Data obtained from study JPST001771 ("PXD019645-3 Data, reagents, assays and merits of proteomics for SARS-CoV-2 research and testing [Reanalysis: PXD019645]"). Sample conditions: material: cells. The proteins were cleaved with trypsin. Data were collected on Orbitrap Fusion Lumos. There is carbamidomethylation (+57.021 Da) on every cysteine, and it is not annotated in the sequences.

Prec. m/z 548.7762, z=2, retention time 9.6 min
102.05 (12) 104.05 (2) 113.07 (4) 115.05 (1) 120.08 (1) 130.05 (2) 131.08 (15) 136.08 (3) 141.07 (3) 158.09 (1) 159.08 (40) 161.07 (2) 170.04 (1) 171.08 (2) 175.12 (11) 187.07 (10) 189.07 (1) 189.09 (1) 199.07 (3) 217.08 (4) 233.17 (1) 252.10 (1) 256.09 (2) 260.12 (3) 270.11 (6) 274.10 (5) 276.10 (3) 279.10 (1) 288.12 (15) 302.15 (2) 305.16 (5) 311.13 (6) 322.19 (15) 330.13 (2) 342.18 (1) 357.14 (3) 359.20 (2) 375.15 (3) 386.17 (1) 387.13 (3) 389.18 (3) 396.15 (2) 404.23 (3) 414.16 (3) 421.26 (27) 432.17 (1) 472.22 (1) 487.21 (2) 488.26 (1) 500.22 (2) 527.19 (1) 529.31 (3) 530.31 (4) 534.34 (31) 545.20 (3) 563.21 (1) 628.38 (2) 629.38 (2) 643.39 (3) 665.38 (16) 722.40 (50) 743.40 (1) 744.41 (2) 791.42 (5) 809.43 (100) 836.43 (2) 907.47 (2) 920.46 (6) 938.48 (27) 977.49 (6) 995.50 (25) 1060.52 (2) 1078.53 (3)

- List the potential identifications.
  TGESGMIVFR
Posterior probability: 99%

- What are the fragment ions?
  {"y1": 175.12, "y2": 322.19, "y3": 421.26, "y4": 534.34, "y5": 665.38, "y6": 722.40, "y7": 809.43, "y8": 938.48, "y9": 995.50, "b2": 159.08, "b3": 288.12, "b4": 375.15, "b5": 432.17, "b6": 563.21, "y1-NH3": 158.09, "y2-NH3": 305.16, "y3-NH3": 404.23, "y7-H2O": 791.42, "y8-H2O": 920.46, "y9-H2O": 977.49, "b2-H2O": 141.07, "b3-H2O": 270.11, "b4-H2O": 357.14, "b5-H2O": 414.16, "b6-H2O": 545.20, "a2": 131.08, "a3": 260.12, "int. GM-CO": 161.07, "int. GE": 187.07, "int. GM": 189.07, "int. ES-CO": 189.09, "int. ES-H2O": 199.07, "int. ES": 217.08, "int. GES-H2O": 256.09, "int. GES": 274.10, "int. SGM": 276.10, "int. GMI": 302.15, "int. SGMI": 389.18, "imm(E)": 102.05, "imm(M)": 104.05, "imm(F)": 120.08}

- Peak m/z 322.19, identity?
  The identity of the m/z 322.19 peak is y2: the last 2 residues (FR), charge 1+.

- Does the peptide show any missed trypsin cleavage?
  No.